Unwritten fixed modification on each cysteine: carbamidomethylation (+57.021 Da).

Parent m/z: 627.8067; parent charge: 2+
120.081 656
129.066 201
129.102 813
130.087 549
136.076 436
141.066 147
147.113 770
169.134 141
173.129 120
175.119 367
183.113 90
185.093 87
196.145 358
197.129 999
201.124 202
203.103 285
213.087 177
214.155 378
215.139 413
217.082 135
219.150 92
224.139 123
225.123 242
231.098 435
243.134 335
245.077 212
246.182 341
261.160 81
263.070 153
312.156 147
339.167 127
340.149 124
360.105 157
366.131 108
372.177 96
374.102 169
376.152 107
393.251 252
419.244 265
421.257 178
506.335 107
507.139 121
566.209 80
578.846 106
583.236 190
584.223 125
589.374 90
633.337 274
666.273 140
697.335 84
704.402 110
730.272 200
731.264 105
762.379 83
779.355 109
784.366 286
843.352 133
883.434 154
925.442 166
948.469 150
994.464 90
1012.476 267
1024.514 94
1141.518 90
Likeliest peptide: IEEVSYDIMR - 99%
Monoisotopic mass: 1253.5962 Da
Error: +2.1 ppm
Share of listed intensity explained: 22%
Taxon: Treponema denticola
Precursor neutral mass: 1253.599 Da
Matched peaks: imm Y = 136.076; y1 = 175.119; a2 = 215.139; b2-H2O = 225.123; b2 = 243.134; int. SYD = 366.131; b3 = 372.177; y3 = 419.244; y5 = 697.335; y6 = 784.366; y7 = 883.434; y8-H2O = 994.464; y8 = 1012.476; y9 = 1141.518

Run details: The sample material stems from Treponema denticola ATCC 35405. Recorded for this sample: strain: ATCC 35405. The protein sample was treated with trypsin for digestion. Recorded with HCD fragmentation (instrument: Q Exactive).